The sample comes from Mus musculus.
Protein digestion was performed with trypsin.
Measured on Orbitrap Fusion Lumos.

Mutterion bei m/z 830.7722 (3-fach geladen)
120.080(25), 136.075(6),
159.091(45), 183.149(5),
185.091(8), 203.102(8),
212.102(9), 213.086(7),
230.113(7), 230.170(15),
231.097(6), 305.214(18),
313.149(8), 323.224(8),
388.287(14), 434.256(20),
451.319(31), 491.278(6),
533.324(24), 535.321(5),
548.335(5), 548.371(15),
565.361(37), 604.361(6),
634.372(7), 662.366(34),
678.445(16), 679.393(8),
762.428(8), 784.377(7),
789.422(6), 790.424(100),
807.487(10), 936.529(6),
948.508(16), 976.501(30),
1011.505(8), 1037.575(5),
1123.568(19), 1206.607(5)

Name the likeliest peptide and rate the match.
[+304.2071]-EVEQWFTTQTEELNK[+304.2071]
Match confidence: firm

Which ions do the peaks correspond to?
imm. F at 120.080; imm. W at 159.091; int(TT-H2O) at 185.091; int(TT) at 203.102; int(TQ-H2O) at 212.102; int(TE-H2O) at 213.086; int(TQ) at 230.113; int(TE) at 231.097; tag ion at 305.214; b1 at 434.256; y1 at 451.319; b2 at 533.324; y2-NH3 at 548.335; y2 at 565.361; a3 at 634.372; b3 at 662.366; y3 at 678.445; a4 at 762.428; b4 at 790.424; y4 at 807.487; y5 at 936.529; a5 at 948.508; b5 at 976.501; y6 at 1037.575; b6 at 1123.568; b7-H2O at 1206.607

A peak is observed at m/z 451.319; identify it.
It is y1 at m/z 451.319: the last residue (K), charge 1+.

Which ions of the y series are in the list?
y1, y2, y3, y4, y5 and y6.